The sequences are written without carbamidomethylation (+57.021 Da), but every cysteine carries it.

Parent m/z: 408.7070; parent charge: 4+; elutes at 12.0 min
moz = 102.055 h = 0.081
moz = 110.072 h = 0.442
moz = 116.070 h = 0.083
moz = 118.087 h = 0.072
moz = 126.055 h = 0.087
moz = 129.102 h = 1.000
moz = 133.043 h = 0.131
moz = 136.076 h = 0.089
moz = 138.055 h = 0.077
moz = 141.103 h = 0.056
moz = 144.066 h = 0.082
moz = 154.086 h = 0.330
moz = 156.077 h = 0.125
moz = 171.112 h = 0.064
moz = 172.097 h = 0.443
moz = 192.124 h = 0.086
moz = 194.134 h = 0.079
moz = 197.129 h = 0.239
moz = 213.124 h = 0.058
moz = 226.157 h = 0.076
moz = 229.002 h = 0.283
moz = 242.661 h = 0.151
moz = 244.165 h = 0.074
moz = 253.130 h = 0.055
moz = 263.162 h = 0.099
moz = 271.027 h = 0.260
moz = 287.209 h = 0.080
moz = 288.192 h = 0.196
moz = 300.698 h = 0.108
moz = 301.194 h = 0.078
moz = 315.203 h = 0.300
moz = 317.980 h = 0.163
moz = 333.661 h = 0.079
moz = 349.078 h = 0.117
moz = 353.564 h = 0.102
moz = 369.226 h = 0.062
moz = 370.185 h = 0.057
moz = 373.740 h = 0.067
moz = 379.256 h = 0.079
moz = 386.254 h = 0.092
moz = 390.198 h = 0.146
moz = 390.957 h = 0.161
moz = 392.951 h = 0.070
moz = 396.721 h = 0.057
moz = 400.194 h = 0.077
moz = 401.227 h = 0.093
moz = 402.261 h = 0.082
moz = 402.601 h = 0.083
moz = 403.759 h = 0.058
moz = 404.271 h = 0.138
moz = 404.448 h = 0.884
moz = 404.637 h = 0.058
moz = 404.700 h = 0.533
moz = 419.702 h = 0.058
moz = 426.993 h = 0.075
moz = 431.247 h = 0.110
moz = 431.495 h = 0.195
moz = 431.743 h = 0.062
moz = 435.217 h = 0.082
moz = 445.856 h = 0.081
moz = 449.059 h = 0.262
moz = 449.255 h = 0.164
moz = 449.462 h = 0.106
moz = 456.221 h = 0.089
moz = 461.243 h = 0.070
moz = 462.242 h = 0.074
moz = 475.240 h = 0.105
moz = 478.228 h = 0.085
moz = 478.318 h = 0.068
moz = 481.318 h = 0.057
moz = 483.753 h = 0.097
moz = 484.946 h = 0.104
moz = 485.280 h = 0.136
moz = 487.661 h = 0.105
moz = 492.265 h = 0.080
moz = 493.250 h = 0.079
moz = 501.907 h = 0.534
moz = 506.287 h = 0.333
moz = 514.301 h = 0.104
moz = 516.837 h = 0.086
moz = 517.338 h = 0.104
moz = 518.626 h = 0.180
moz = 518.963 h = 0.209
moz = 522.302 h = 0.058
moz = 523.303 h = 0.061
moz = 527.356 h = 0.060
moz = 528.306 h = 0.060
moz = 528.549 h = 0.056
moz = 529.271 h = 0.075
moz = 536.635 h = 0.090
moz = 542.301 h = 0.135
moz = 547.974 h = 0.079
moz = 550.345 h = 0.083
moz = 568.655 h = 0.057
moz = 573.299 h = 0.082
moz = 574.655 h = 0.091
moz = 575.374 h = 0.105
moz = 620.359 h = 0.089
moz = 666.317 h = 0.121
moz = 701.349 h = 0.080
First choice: KAECRAIHCPRPH
Match probability: 0.99
Close rivals: none
Elemental formula: C67H110N26O18S2 | Calculated monoisotopic mass: 1630.7933 Da | Precursor error: +3.4 ppm | Backbone bonds with an ion: 7 of 12 | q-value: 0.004 | Protein: Complement factor B (CFB, P00751) | Species: Homo sapiens | Measured neutral mass: 1630.799 Da
Marked peaks:
102.055 → immonium E
110.072 → immonium H
133.043 → immonium C(cam)
156.077 → y1
253.130 → y2
333.661 → y5 2+
404.448 → parent-NH3 4+
404.700 → parent-NH3 4+ iso1
435.217 → y10 3+
475.240 → b8-NH3 2+
478.228 → y11 3+
483.753 → b8 2+
501.907 → y12 3+
506.287 → y4
666.317 → y5

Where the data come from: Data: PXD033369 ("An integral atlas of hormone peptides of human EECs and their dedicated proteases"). The sample was prepared from Homo sapiens. Sample details: genotype: wild type. The peptides under study were measured in the absence of a protease digestion step. Note that the instrument was Orbitrap Exploris 480.